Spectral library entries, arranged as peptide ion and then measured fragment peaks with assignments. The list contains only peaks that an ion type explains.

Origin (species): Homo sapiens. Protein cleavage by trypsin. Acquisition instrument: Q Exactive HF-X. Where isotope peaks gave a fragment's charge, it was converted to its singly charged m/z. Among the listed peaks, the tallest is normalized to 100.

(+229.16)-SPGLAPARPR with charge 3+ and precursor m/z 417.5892
112.09[18] imm R-NH3
155.08[12] internal PG
158.09[17] y1-NH3
175.12[76] y1
230.17[77] cleaved tag
255.14[6] y2-NH3
272.17[12] y2
289.21[9] a1
317.20[28] b1
325.20[7] internal PAR
443.28[7] a3
471.28[84] b3
482.28[15] y4-NH3
556.37[30] a4
579.34[72] y5-NH3
584.36[49] b4
596.36[70] y5
650.37[9] y6-NH3
655.40[12] b5
667.40[22] y6
934.56[50] y9
1250.75[100] precursor
Confidence: 0.99

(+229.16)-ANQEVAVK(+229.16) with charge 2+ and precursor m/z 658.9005
230.17[22] cleaved tag
273.21[4] a1
301.21[7] b1
372.15[1] internal NQE
376.28[14] y1
387.25[1] a2
415.25[4] b2
475.34[6] y2
515.31[3] a3
543.31[4] b3
546.38[10] y3
644.36[4] a4
645.45[5] y4
649.89[1] precursor-H2O++
672.35[11] b4
743.42[2] a5
771.42[9] b5
774.49[3] y5
842.46[10] b6
902.55[2] y6
941.53[6] b7
1016.59[3] y7
1316.79[100] precursor
Confidence: 0.99

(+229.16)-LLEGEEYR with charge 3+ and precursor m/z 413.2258
102.05[49] imm E
112.09[3] imm R-NH3
136.08[17] imm Y
158.09[13] y1-NH3
159.08[7] internal EG-CO
169.06[6] internal EG-H2O
175.12[34] y1
187.07[13] internal EG
230.17[100] cleaved tag
315.26[22] a1
316.11[3] internal EGE
321.16[9] y2-NH3
338.18[43] y2
343.25[79] b1
428.34[6] a2
449.21[6] y3-H2O
456.34[55] b2
467.22[26] y3
557.39[5] a3
578.26[4] y4-H2O
585.38[11] b3
596.27[3] y4
635.28[4] y5-H2O
642.40[9] b4
653.29[23] y5
764.32[7] y6-H2O
Confidence: 0.99

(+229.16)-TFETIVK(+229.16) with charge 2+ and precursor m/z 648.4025
102.05[10] imm E
120.08[28] imm F
230.17[99] cleaved tag
303.22[6] a1
331.22[11] b1
376.28[61] y1
474.30[27] y6-H2O++
475.34[14] y2
588.43[5] y3
607.33[10] b3
689.48[7] y4
708.38[13] b4
821.46[9] b5
920.53[7] b6
965.59[7] y6
1295.80[100] precursor
Confidence: 0.95